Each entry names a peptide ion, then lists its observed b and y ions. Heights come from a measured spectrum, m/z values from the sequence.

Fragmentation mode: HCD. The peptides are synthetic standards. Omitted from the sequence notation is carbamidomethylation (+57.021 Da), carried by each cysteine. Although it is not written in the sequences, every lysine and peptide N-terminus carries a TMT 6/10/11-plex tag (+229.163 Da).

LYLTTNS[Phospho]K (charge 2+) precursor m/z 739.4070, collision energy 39
1) 343.254;1000 [b1]
2) 376.276;700 [y1]
3) 506.318;870 [b2]
4) 619.402;370 [b3]
5) 720.449;200 [b4]
6) 821.497;50 [b5]
7) 935.540;140 [b6]

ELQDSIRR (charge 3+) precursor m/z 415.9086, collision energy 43
1) 166.114;20 [y2^2]
2) 175.119;810 [y1]
3) 222.656;40 [y3^2]
4) 266.172;290 [y4^2]
5) 331.220;500 [y2]
6) 359.213;1000 [b1]
7) 387.714;20 [y6^2]
8) 444.304;140 [y3]
9) 472.297;310 [b2]
10) 531.336;40 [y4]
11) 600.355;60 [b3]
12) 646.363;20 [y5]
13) 715.382;130 [b4]
14) 802.414;20 [b5]

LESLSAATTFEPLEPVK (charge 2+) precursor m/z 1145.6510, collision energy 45
1) 343.254;640 [b1]
2) 376.276;970 [y1]
3) 472.297;1000 [b2]
4) 475.344;150 [y2]
5) 559.329;880 [b3]
6) 572.397;780 [y3]
7) 672.413;430 [b4]
8) 701.440;70 [y4]
9) 759.445;620 [b5]
10) 830.482;360 [b6]
11) 901.519;240 [b7]
12) 911.576;60 [y6]
13) 1002.567;80 [b8]
14) 1103.615;10 [b9]
15) 1379.726;10 [b11]